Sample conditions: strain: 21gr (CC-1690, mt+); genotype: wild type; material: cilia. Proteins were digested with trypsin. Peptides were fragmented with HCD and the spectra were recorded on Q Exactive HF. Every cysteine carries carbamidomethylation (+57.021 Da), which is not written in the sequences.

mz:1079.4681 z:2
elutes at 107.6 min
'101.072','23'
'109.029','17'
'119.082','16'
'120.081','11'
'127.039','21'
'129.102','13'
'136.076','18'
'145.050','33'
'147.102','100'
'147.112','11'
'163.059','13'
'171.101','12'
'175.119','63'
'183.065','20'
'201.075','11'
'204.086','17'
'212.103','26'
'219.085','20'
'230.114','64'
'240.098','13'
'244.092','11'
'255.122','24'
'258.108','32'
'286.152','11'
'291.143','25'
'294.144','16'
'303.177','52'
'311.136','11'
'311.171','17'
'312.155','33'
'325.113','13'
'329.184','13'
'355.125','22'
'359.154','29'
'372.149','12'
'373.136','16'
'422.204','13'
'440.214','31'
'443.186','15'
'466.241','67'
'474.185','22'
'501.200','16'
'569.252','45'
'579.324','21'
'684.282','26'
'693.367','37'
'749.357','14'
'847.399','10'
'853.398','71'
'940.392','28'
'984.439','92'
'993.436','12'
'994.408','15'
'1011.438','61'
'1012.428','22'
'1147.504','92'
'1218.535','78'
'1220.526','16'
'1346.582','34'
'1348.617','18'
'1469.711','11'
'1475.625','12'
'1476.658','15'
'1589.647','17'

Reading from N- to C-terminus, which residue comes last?
Arginine, written R.

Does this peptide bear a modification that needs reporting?
Yes. What should be reported: cyclisation to pyroglutamate on the N-terminus.

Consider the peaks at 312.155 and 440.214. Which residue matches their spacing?
The residue matching the gap of 128.059 is glutamine (Q), residue mass 128.059.

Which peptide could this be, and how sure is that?
[Gln->pyro-Glu]-QVTQEDQQAYMCNLYQR [very high, 99%]

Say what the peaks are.
101.072 → immonium Q
136.076 → immonium Y
175.119 → y(1)+
212.103 → internal-TQ-H2O
230.114 → internal-TQ
240.098 → internal-QE-H2O
244.092 → internal-DQ
258.108 → internal-QE
286.152 → y(2)-NH3+
294.144 → b(3)-H2O+
303.177 → y(2)+
311.171 → internal-VTQ-H2O
312.155 → b(3)+
329.184 → internal-VTQ
355.125 → internal-QED-H2O
359.154 → internal-TQE
372.149 → internal-DQQ
373.136 → internal-QED
422.204 → b(4)-H2O+
440.214 → b(4)+
443.186 → internal-DQQA
466.241 → y(3)+
474.185 → internal-TQED
569.252 → b(5)+
579.324 → y(4)+
684.282 → b(6)+
693.367 → y(5)+
853.398 → y(6)+
940.392 → b(8)+
984.439 → y(7)+
994.408 → b(9)-NH3+
1011.438 → b(9)+
1147.504 → y(8)+
1218.535 → y(9)+